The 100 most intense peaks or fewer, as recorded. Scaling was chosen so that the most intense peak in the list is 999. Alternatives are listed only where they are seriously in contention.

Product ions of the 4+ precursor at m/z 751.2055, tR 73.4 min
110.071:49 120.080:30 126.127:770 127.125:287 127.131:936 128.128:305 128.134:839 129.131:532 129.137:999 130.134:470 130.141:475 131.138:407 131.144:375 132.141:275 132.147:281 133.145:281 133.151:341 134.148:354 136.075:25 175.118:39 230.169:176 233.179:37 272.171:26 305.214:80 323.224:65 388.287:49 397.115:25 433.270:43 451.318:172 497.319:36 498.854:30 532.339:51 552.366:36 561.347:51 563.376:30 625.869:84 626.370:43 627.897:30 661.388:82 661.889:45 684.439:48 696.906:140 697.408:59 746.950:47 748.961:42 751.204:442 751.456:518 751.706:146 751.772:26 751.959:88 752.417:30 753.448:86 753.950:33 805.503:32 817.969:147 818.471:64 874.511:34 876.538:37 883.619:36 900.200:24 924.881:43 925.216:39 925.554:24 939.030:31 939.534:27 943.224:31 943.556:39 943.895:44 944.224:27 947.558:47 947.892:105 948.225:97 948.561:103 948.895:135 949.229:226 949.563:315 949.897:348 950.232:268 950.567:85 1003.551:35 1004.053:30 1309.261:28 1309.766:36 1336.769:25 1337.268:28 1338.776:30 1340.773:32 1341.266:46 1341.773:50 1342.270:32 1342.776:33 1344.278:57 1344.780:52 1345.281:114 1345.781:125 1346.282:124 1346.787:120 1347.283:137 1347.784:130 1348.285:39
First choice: [TMTpro]-QK[TMTpro]QQEAALELEELK[TMTpro]K[TMTpro], 99%
PTMs: a TMTpro tag on the N-terminus, a TMTpro tag on K2, a TMTpro tag on K14 and a TMTpro tag on K15
Elemental formula: C109[13C]28H233N25[15N]8O39
Monoisotopic mass: 3000.7966 Da
Precursor error: -1.2 ppm
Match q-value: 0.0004
From protein: Caldesmon (CALD1, Q05682)
Protein positions: 556-570
Protein's organism: Homo sapiens
Residues the ladder does not order: K2-Q3
Peak assignments:
* 126.127 = reporter ion
* 127.125 = reporter ion
* 127.131 = reporter ion
* 128.128 = reporter ion
* 128.134 = reporter ion
* 129.131 = reporter ion
* 129.137 = reporter ion
* 130.134 = reporter ion
* 130.141 = reporter ion
* 131.138 = reporter ion
* 131.144 = reporter ion
* 132.141 = reporter ion
* 132.147 = reporter ion
* 133.145 = reporter ion
* 133.151 = reporter ion
* 134.148 = reporter ion
* 305.214 = tag ion
* 433.270 = b1
* 451.318 = y1
* 497.319 = b3++
* 498.854 = y3++
* 561.347 = b4++
* 563.376 = y4++
* 625.869 = b5++
* 626.370 = b5++ iso1
* 627.897 = y5++
* 661.388 = b6++
* 661.889 = b6++ iso1
* 684.439 = y6++
* 696.906 = b7++
* 697.408 = b7++ iso1
* 746.950 = p-NH3++++
* 748.961 = y7++
* 751.204 = p++++
* 751.456 = p++++ iso1
* 751.706 = p++++ iso2
* 751.959 = p++++ iso3
* 753.448 = b8++
* 753.950 = b8++ iso1
* 805.503 = y8++
* 817.969 = b9++
* 818.471 = int K[TMTpro]QQE
* 874.511 = b10++
* 876.538 = y10++
* 883.619 = y2
* 939.030 = b11++
* 939.534 = b11++ iso1
* 1003.551 = b12++
* 1004.053 = b12++ iso1

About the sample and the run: The biological material was derived from Homo sapiens. Proteolytic enzyme: trypsin. Acquisition details: instrument Orbitrap Exploris 480, fragmentation HCD.